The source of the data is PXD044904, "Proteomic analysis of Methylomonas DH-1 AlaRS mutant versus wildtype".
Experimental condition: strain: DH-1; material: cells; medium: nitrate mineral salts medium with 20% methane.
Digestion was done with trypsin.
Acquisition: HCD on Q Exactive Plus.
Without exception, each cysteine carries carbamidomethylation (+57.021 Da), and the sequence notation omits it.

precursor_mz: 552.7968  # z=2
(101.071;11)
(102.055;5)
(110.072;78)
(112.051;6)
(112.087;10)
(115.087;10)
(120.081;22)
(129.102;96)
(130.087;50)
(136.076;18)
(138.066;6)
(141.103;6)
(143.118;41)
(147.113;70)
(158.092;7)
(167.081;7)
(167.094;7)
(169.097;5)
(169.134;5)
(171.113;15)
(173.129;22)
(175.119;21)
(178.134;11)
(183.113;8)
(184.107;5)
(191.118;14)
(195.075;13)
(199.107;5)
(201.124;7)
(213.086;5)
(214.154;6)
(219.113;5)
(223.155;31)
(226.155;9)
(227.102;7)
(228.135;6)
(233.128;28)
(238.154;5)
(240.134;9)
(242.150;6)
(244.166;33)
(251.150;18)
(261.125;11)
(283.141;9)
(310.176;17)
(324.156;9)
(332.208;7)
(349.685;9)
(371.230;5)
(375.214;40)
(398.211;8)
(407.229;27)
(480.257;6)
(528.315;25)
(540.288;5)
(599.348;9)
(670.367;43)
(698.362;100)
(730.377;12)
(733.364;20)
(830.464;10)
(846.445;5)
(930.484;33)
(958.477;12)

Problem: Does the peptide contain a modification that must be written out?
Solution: No modification to report.

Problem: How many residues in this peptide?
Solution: Residue count: 9.

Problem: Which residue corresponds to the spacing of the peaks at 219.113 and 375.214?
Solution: Here the gap is 156.101, a match for arginine (R) with its residue mass of 156.101.

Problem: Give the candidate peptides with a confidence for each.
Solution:
1. AFRPPEPYK, confident, 99%

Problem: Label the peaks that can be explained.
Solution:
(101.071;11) [?]
(102.055;5) [imm(E)]
(110.072;78) [?]
(112.051;6) [?]
(112.087;10) [imm(R-NH3)]
(115.087;10) [?]
(120.081;22) [imm(F)]
(129.102;96) [y1-H2O+]
(130.087;50) [y1-NH3+]
(136.076;18) [imm(Y)]
(138.066;6) [?]
(141.103;6) [?]
(143.118;41) [?]
(147.113;70) [y1+]
(158.092;7) [?]
(167.081;7) [?]
(167.094;7) [?]
(169.097;5) [?]
(169.134;5) [?]
(171.113;15) [?]
(173.129;22) [?]
(175.119;21) [?]
(178.134;11) [?]
(183.113;8) [?]
(184.107;5) [?]
(191.118;14) [a2+]
(195.075;13) [?]
(199.107;5) [?]
(201.124;7) [?]
(213.086;5) [?]
(214.154;6) [?]
(219.113;5) [b2+]
(223.155;31) [?]
(226.155;9) [?]
(227.102;7) [?]
(228.135;6) [?]
(233.128;28) [?]
(238.154;5) [?]
(240.134;9) [?]
(242.150;6) [?]
(244.166;33) [?]
(251.150;18) [?]
(261.125;11) [?]
(283.141;9) [?]
(310.176;17) [y2+]
(324.156;9) [int. PPE]
(332.208;7) [?]
(349.685;9) [b6++]
(371.230;5) [?]
(375.214;40) [b3+]
(398.211;8) [b7++]
(407.229;27) [y3+]
(480.257;6) [int. RPPE]
(528.315;25) [?]
(540.288;5) [?]
(599.348;9) [?]
(670.367;43) [a6+]
(698.362;100) [b6+]
(730.377;12) [y6+]
(733.364;20) [?]
(830.464;10) [?]
(846.445;5) [?]
(930.484;33) [a8+]
(958.477;12) [b8+]

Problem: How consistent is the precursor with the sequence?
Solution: Error +2.4 ppm vs. calculated m/z 552.7955.

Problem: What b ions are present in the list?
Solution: b2, b3, b6, b7 and b8.

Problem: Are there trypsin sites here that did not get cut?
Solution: Count: 0.

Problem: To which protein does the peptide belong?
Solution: Large ribosomal subunit protein uL6 (rplF, A0A177LU47, Methylomonas methanica), residues 150 to 158; it is shared, with other genes numbering 1.